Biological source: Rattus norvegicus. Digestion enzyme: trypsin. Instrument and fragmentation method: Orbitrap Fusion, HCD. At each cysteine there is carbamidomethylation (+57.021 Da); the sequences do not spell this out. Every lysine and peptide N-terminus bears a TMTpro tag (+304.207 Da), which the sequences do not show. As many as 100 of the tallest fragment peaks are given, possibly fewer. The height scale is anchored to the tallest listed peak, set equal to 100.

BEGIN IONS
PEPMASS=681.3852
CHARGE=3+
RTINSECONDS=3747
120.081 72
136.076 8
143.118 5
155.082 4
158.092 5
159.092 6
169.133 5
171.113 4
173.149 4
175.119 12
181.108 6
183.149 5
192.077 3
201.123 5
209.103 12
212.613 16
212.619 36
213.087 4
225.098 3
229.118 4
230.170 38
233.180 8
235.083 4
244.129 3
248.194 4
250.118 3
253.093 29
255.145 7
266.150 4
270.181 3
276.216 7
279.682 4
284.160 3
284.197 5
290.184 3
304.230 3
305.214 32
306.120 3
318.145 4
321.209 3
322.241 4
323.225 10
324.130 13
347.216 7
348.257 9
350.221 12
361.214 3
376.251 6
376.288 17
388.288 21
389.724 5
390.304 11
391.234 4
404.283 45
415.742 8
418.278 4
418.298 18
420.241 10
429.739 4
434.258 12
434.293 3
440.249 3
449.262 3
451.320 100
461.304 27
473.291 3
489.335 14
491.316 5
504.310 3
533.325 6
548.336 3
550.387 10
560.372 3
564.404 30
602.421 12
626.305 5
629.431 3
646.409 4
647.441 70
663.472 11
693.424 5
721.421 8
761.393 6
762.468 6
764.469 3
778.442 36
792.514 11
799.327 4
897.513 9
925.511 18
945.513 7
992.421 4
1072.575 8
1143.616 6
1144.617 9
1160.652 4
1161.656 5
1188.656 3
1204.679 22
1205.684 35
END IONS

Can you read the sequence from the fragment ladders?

A precursor at m/z 681.3852 with charge 3+ means a neutral mass of 2041.134 Da.

Stepping through the y ions from the C-terminus, beginning from water plus a proton (19.018):
y1 451.320: +432.302 = K(+304.21)
y2 550.387: +99.067 = V
y3 647.441: +97.054 = P
y4 762.468: +115.027 = D
Delta mass, final y ion to intact peptide (MH+): 1279.67 = an unassigned stretch

b series, N-terminal residue first, counted from a proton (1.007):
b1 404.283: +403.276 = V with the terminal +304.21
b2 461.304: +57.021 = G
b4 721.421: +260.117 = a gap (could be L/I + M(+15.99), or P + Y, in either order)
b5 778.442: +57.021 = G
b6 925.511: +147.069 = F
b7 1072.575: +147.064 = F
b8 1143.616: +71.041 = A

b 1143.616 plus y 762.468 differs from the neutral mass plus two protons by 137.06 = H

From these steps alone: VG{260.117}GFFAHDPVK.

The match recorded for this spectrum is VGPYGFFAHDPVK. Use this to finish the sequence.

PY weighs 260.116, for the gap of 260.117.
The whole peptide comes to 2041.128 Da, against 2041.134 measured.

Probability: 99%
Assignments:
- 451.320: y1 +K
- 550.387: y2 +V
- 647.441: y3 +P
- 762.468: y4 +D
- 404.283: b1 +V
- 461.304: b2 +G
- 721.421: b4 +PY
- 778.442: b5 +G
- 925.511: b6 +F
- 1072.575: b7 +F
- 1143.616: b8 +A
- 434.293: y1-NH3
- 629.431: y3-H2O
- 376.288: a1
- 693.424: a4
- 897.513: a6
- 318.145: int GPY
- 324.130: int AHD
- 120.081: imm F
- 136.076: imm Y
- 305.214: intact tag
- 1144.617: b8 iso1